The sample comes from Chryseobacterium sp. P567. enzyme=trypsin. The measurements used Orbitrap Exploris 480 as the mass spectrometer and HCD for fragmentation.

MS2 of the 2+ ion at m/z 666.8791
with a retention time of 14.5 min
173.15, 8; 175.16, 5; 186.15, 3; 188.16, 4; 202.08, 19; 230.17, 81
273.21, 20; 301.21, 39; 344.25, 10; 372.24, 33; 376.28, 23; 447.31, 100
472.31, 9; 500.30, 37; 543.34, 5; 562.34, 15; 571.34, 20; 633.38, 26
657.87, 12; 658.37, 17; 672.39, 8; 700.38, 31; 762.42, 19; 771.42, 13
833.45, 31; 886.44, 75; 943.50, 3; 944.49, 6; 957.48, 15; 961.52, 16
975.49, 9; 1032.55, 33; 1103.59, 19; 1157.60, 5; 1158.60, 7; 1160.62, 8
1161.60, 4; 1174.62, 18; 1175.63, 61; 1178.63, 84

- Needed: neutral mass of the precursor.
  The neutral mass is 1331.744 Da, from (m/z − 1.00728) × 2.

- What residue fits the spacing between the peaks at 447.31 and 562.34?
  Measured gap 115.03 versus residue mass 115.03: a match to aspartate (D).

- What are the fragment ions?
  y1 +K[TMT6plex] = 376.28 | y2 +A = 447.31 | y3 +D = 562.34 | y4 +A = 633.38 | y5 +E = 762.42 | y6 +A = 833.45 | y7 +Q = 961.52 | y8 +A = 1032.55 | b1 +[TMT6plex]-A = 301.21 | b2 +A = 372.24 | b3 +Q = 500.30 | b4 +A = 571.34 | b5 +E = 700.38 | b6 +A = 771.42 | b7 +D = 886.44 | b8 +A = 957.48 | y7-18 = 943.50 | y7-17 = 944.49 | a1 = 273.21 | a2 = 344.25 | a3 = 472.31 | a4 = 543.34 | a5 = 672.39 | p-18^2+ = 657.87 | p-17^2+ = 658.37 | intact tag = 230.17

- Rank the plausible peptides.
  [TMT6plex]-AAQAEADAK[TMT6plex] - 0.99

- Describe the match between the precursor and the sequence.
  Calculated m/z 666.8798 implies an error of -1.1 ppm.

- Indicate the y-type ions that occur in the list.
  y1, y2, y3, y4, y5, y6, y7 and y8.

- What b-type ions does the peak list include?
  b1, b2, b3, b4, b5, b6, b7 and b8.

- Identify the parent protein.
  Small ribosomal subunit protein bS16 (rpsP, A0A1Z3W3Z2, Chryseobacterium indologenes), residues 147 to 155 (other genes whose proteins hold it: 1).